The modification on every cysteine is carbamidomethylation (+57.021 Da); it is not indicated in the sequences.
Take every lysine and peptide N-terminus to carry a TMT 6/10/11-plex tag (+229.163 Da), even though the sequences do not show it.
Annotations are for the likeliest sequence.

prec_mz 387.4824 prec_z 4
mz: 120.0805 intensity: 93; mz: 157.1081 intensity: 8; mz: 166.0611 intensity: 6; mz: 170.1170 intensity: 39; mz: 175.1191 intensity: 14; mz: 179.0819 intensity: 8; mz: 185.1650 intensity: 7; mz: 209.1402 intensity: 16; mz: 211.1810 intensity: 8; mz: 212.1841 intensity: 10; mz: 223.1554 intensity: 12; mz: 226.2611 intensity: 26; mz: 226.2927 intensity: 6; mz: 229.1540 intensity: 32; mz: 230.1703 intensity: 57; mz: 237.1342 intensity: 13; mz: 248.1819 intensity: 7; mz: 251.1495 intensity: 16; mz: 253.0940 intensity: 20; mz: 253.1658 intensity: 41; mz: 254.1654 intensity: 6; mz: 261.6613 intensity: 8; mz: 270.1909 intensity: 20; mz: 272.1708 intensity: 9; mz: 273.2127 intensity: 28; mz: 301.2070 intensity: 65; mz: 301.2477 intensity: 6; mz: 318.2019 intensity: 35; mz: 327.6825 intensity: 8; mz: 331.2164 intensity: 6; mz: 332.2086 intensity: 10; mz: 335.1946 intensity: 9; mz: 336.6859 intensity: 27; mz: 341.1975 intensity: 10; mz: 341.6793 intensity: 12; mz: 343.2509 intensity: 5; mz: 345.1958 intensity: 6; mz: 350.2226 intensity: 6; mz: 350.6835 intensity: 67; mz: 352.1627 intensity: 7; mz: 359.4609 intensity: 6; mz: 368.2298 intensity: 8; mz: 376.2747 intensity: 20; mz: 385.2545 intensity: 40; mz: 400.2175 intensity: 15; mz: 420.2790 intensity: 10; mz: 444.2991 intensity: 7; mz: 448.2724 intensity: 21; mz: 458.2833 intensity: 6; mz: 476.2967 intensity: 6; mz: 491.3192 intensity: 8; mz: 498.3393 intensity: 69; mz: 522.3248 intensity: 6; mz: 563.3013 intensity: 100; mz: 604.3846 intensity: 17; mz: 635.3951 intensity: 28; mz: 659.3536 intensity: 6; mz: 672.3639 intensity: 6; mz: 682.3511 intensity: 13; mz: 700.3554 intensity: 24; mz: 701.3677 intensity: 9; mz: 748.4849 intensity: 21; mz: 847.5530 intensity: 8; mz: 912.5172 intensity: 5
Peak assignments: 120.08 (immonium F), 209.14 (internal HV-CO), 223.16 (internal LH-CO), 229.15 (y(2)+), 230.17 (intact tag), 237.13 (internal HV), 251.15 (internal LH), 253.09 (internal DH), 270.19 (internal LR), 273.21 (a(1)+), 301.21 (b(1)+), 318.20 (y(5)++), 341.68 (b(4)-H2O++), 350.68 (b(4)++), 352.16 (internal DHV), 368.23 (y(3)-NH3+), 385.25 (y(3)+), 400.22 (b(5)++), 420.28 (a(2)+), 448.27 (b(2)+), 498.34 (y(4)+), 563.30 (b(3)+), 635.40 (y(5)+), 672.36 (a(4)+), 682.35 (b(4)-H2O+), 700.36 (b(4)+), 748.48 (y(6)+), 847.55 (y(7)+), 912.52 (b(6)+)
Proposed peptide: AFDHVLHLRPL [0.99]
Molecular formula: C70[13C]4H116N19[15N]O16 | Calculated mass: 1545.8983 Da | Precursor error: +1.4 ppm | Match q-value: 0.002 | Measured neutral mass: 1545.900 Da | Peptide ends: one end was not made by the enzyme

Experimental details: Organism: Homo sapiens. Recorded for this sample: strain: SaOS-2; material: osteosarcoma cells; tmt mix: MST4 overexpression and empty vector control, three replicates each. Digested with trypsin. Instrument: Orbitrap Fusion; fragmentation: HCD.